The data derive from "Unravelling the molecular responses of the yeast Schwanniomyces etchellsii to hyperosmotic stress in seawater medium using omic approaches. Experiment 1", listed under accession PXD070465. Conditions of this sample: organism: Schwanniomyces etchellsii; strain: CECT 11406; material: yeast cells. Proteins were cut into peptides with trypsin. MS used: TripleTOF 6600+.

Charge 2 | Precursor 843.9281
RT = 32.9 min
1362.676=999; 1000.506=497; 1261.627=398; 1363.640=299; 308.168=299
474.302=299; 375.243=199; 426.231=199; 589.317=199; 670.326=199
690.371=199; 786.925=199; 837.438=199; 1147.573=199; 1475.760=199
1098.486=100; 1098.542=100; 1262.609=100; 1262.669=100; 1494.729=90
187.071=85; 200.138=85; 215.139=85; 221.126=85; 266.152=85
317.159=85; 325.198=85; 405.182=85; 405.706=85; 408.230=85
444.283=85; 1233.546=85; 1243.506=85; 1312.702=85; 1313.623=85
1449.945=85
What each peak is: y4 474.302, y6 690.371, y7 837.438, y8 1000.506, y9 1147.573, y10 1261.627, y11 1362.676, y12 1475.760, b4 426.231, b9 1098.542, b4-H2O 408.230, b6-NH3 670.326, b13-H2O 1494.729, int(IT) 215.139
Possible sequences:
1. NPITNFYFTDVISR	99%
Mods: none
Intensity explained: 58%
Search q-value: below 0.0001
Measured neutral mass: 1685.842 Da